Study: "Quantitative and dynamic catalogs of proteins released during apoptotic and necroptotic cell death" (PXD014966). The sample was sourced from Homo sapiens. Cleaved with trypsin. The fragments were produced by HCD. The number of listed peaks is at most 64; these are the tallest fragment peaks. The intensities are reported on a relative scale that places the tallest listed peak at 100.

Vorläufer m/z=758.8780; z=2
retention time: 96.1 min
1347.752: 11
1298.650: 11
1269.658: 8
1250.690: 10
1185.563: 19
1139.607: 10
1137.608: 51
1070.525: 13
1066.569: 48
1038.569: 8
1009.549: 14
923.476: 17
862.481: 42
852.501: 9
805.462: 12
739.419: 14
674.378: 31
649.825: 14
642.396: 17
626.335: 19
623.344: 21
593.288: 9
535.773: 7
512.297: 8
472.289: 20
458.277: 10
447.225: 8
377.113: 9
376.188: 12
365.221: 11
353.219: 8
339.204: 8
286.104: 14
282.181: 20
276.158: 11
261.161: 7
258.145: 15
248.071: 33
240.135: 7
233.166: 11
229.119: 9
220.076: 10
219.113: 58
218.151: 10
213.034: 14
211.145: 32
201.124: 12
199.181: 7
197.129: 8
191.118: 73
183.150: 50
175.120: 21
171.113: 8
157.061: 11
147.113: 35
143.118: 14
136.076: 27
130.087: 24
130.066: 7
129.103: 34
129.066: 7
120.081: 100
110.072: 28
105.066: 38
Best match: AFLDFYHSFLEK
Estimated probability: 99%
Monoisotopic mass: 1515.7398 Da
Mass error: +1.1 ppm
Bonds covered: 7 of 11
Protein: Rho guanine nucleotide exchange factor 1 (ARHGEF1, Q92888)
Location: 95-106
Species: Homo sapiens
Order not shown by the fragments: A1-F2, Y6-H7, S8-L10
Labelled peaks: imm(H) at 110.072; imm(F) at 120.081; y(1)-H2O at 129.103; y(1)-NH3 at 130.087; imm(Y) at 136.076; y(1) at 147.113; a(2) at 191.118; b(2) at 219.113; y(2)-H2O at 258.145; y(2) at 276.158; int(FLD) at 376.188; b(4) at 447.225; y(8)²⁺ at 535.773; y(9)²⁺ at 593.288; y(5) at 623.344; y(10)²⁺ at 649.825; y(7) at 923.476; y(8) at 1070.525; y(9) at 1185.563; y(10) at 1298.650
Another precursor seems to contribute: AVPLAGFGYGLPISR, charge 2, m/z 759.43; its peaks: b(2) at 171.113; y(1) at 175.120; y(4) at 472.289; y(6) at 642.396; y(7) at 805.462; y(8) at 862.481; y(9) at 1009.549; y(10) at 1066.569; y(11) at 1137.608; y(12) at 1250.690; y(13) at 1347.752